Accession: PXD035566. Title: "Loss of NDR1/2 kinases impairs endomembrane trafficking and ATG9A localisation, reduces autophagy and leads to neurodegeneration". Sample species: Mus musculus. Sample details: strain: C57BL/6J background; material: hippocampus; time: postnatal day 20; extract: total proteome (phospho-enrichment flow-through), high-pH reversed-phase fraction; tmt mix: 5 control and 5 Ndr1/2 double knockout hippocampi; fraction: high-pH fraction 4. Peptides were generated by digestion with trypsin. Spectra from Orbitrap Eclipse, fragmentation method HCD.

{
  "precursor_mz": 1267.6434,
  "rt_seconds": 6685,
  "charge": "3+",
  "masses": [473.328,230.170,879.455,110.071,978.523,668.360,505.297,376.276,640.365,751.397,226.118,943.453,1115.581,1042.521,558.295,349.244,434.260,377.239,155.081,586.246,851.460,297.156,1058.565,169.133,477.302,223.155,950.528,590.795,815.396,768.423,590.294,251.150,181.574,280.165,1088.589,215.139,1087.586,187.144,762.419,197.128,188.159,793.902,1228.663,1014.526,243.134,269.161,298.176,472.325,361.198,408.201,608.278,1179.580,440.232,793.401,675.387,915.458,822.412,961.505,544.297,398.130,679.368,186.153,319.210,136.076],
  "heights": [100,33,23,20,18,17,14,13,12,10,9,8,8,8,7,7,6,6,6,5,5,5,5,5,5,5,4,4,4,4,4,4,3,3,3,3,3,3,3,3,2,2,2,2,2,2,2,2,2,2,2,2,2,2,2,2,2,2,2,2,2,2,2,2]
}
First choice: (tmt)-FGAYM(ox)QVHIQNDGPVTIELESPAPGAASSDPK(tmt) - 0.90
Mods: a TMT 6/10/11-plex tag on the N-terminus, oxidation on M5 and a TMT 6/10/11-plex tag on K32
Chemical formula: C162[13C]8H264N40[15N]2O54S
Calculated monoisotopic mass: 3799.9133 Da
Cleavages seen: 13 of 31
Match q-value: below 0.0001
Organism: Mus musculus
Order taken from the database: I9-A23, P24-A27, S29-D30
Identified fragments: 473.328 -> y2 | 230.170 -> tag ion | 879.455 -> b6-CH4SO | 110.071 -> immonium H | 978.523 -> b7-CH4SO | 668.360 -> b4 | 505.297 -> b3 | 376.276 -> y1 | 640.365 -> a4 | 751.397 -> b5-CH4SO | 226.118 -> int. APG | 943.453 -> b6 | 1115.581 -> b8-CH4SO | 1042.521 -> b7 | 349.244 -> a1 | 434.260 -> b2 | 377.239 -> b1 | 155.081 -> int. GP | 297.156 -> int. APGA | 1058.565 -> y9 | 169.133 -> int. PV-CO | 477.302 -> a3 | 223.155 -> int. HI-CO | 590.795 -> b8++ isotope | 815.396 -> b5 | 590.294 -> b8++ | 251.150 -> int. HI | 280.165 -> int. PVT-H2O | 215.139 -> int. TI | 187.144 -> int. TI-CO | 762.419 -> y5 | 197.128 -> int. PV | 1228.663 -> b9-CH4SO | 1014.526 -> a7 | 243.134 -> int. IE | 298.176 -> int. PVT | 1179.580 -> b8 | 675.387 -> y4 | 915.458 -> a6 | 136.076 -> immonium Y